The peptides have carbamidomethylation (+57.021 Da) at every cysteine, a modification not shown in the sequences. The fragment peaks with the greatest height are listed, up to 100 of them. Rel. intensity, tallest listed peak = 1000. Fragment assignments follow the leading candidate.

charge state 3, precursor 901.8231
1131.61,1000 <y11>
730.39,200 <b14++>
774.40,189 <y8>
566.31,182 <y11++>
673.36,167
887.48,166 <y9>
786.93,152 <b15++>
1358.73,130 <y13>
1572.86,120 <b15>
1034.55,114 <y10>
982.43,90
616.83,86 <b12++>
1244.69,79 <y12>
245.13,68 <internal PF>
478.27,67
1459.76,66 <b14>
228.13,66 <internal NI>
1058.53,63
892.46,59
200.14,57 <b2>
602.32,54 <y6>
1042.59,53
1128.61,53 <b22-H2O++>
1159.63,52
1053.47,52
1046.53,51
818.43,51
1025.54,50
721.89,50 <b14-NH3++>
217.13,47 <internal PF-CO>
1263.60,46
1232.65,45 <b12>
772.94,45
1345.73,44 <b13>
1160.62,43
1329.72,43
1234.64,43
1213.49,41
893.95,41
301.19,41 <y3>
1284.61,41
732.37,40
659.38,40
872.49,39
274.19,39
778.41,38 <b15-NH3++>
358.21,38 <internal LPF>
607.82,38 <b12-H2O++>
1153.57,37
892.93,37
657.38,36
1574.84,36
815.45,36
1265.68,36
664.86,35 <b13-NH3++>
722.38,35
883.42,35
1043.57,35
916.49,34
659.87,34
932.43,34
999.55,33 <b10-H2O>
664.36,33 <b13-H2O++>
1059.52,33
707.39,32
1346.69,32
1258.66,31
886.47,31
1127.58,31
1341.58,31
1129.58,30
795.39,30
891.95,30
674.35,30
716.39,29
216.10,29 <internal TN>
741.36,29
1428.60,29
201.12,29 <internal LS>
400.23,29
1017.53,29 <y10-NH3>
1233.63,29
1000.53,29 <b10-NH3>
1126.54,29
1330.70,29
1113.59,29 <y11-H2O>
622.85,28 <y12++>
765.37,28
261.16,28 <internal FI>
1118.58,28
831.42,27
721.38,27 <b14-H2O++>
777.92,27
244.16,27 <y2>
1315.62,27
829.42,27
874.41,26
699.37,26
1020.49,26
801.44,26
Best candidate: AKKELSSATTTNINLPFITATAEGPK 99%
Formula: C119H199N31O40
Theoretical neutral mass: 2702.4491 Da
Mass error: -0.6 ppm
Residues the ladder does not order: A1-K2, K3-N12, T19-A20, T21-E23, P25-K26

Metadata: Protein digestion was performed with trypsin.